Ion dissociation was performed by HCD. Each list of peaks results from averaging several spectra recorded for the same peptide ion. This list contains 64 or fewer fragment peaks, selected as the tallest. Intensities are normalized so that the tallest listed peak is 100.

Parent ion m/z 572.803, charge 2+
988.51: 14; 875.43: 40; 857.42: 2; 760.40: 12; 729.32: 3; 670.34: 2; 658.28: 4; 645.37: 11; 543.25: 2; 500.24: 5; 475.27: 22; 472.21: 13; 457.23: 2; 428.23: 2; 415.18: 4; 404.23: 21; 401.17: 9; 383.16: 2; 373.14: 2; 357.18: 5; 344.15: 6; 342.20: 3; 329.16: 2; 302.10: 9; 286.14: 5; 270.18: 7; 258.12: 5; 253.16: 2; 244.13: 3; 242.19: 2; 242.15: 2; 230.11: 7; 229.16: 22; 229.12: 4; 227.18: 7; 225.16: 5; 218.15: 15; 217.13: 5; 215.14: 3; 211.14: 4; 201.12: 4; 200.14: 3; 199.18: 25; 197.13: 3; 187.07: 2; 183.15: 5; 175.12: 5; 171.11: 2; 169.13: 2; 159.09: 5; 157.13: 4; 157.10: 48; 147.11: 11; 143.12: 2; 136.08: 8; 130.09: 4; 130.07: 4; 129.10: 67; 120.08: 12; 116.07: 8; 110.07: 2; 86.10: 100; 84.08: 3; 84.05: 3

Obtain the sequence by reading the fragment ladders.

With m/z 572.803 and charge 2+, the precursor has a neutral mass of 1143.591 Da.

y ions read from the C-terminal end; the starting point is water plus a proton (19.018):
y1 147.11: +128.09 = K
y2 218.15: +71.04 = A
y3 404.23: +186.08 = W
y4 475.27: +71.04 = A
y6 645.37: +170.10 = a gap (could be A + V, or G + L/I, in either order)
y7 760.40: +115.03 = D
y8 875.43: +115.03 = D
y9 988.51: +113.08 = L/I
The whole peptide (MH+) lies 156.09 above the last y ion, matching a gap (could be R, or G + V, in either order)

b ladder, starting at 1.007 for a proton, read from the N-terminus:
b ion 157.10: +156.09 = a gap (could be R, or G + V, in either order)
b ion 270.18: +113.08 = L/I
b ion 500.24: +230.06 = a mass that would fit D + D
b ion 670.34: +170.10 = a gap (could be A + V, or G + L/I, in either order)

What the steps support is [156.09]LDD[170.10]AWAK; they leave the rest open. Read L as L or I.

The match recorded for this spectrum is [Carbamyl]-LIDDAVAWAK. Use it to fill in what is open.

Gap 156.09 -> [Carbamyl]-L (156.090)
Gap 170.10 -> AV (170.106)
Whole peptide: calculated 1143.592 Da, measured 1143.591.

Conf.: 0.99
Fragment matches: 84.08 [Imm-K-NH3], 86.10 [Imm-L/I], 129.10 [a1], 130.09 [y1-NH3], 143.12 [int AV-CO], 147.11 [y1], 157.10 [b1], 159.09 [Imm-W], 171.11 [int AV], 187.07 [int DA], 200.14 [y2-H2O], 201.12 [y2-NH3], 218.15 [y2], 229.12 [int ID], 242.15 [int AVA], 242.19 [a2], 258.12 [int AW], 270.18 [b2], 286.14 [int DAV], 302.10 [int DDA], 329.16 [int AWA], 344.15 [int IDD], 357.18 [int DAVA], 401.17 [int DDAV], 404.23 [y3], 415.18 [int IDDA], 428.23 [int AVAW], 475.27 [y4], 500.24 [b4], 645.37 [y6], 670.34 [b6], 760.40 [y7], 857.42 [y8-H2O], 875.43 [y8], 988.51 [y9]